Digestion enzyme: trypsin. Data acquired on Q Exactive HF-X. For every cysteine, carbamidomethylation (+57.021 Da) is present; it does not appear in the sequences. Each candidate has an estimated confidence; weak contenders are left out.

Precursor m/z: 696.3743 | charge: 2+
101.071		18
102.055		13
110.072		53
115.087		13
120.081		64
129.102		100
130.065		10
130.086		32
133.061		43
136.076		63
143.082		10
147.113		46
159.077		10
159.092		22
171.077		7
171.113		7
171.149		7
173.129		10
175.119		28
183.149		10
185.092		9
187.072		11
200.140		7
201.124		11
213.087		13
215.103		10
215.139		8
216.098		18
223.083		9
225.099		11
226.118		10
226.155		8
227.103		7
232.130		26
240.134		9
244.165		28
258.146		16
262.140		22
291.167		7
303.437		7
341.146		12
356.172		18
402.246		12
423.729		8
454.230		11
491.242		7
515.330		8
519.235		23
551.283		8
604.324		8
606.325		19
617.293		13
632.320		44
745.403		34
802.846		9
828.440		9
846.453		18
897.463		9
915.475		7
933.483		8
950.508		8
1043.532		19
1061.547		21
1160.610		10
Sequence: FAHYIITSQVVN
Match probability: 99%
Calculated mass: 1390.7245 Da; Measured neutral mass: 1390.734 Da; Termini: one end was not made by the enzyme; Residues the ladder does not order: F1-H3
Peak assignments: Imm-Q = 101.071, Imm-H = 110.072, Imm-F = 120.081, y1 = 133.061, Imm-Y = 136.076, y2-17 = 215.103, internal IT = 215.139, internal SQ = 216.098, y2 = 232.130, b3 = 356.172, b7^2 = 423.729, a4 = 491.242, b4 = 519.235, a5 = 604.324, b5 = 632.320, b6 = 745.403, b7-18 = 828.440, b7 = 846.453, b8-18 = 915.475, b8 = 933.483, b9-18 = 1043.532, b9 = 1061.547, b10 = 1160.610